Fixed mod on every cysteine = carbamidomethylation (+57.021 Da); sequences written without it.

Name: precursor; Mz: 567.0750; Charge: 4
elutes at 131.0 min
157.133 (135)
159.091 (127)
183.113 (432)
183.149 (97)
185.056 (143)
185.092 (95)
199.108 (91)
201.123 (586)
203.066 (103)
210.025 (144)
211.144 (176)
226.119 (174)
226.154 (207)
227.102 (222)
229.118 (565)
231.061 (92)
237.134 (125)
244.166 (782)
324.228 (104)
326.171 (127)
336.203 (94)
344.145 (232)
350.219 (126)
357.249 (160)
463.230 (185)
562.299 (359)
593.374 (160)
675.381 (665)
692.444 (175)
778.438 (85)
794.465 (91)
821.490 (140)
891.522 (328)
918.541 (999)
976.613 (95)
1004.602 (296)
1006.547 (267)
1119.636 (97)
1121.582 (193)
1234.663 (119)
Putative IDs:
1) LDDPQWRPLLLPEVHVLPK (confidence 99%)
Modified residues: none
Elemental formula: C107H169N27O27
Mass error: +1.2 ppm
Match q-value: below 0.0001
From protein: Uncharacterized protein (LtaPh_1503300, A0A640KHI2)
Residues: 149-167
Organism: Leishmania tarentolae
Measured neutral mass: 2264.271 Da
Assigned peaks:
157.133 (135) [unknown]
159.091 (127) [immonium W]
183.113 (432) [unknown]
183.149 (97) [internal-PL-CO]
185.056 (143) [unknown]
185.092 (95) [unknown]
199.108 (91) [internal-PE-CO]
201.123 (586) [a2]
203.066 (103) [internal-DD-CO]
210.025 (144) [unknown]
211.144 (176) [internal-PL]
226.119 (174) [internal-PQ]
226.154 (207) [y2-H2O]
227.102 (222) [internal-PE]
229.118 (565) [b2]
231.061 (92) [internal-DD]
237.134 (125) [internal-VH]
244.166 (782) [y2]
324.228 (104) [internal-PLL]
326.171 (127) [internal-PEV]
336.203 (94) [internal-VHV]
344.145 (232) [b3]
350.219 (126) [internal-HVL]
357.249 (160) [y3]
463.230 (185) [internal-PEVH]
562.299 (359) [internal-PEVHV]
593.374 (160) [y5]
675.381 (665) [internal-PEVHVL]
692.444 (175) [y6]
778.438 (85) [internal-PQWRPL]
794.465 (91) [unknown]
821.490 (140) [y7]
891.522 (328) [unknown]
918.541 (999) [y8]
976.613 (95) [unknown]
1004.602 (296) [unknown]
1006.547 (267) [unknown]
1119.636 (97) [unknown]
1121.582 (193) [b9]
1234.663 (119) [b10]

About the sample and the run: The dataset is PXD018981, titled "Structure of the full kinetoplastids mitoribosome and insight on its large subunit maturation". Species in the dataset: Leishmania tarentolae and Trypanosoma cruzi cruzi. Peptides were generated by digestion with trypsin. Spectra were acquired by HCD fragmentation; the instrument was Q Exactive.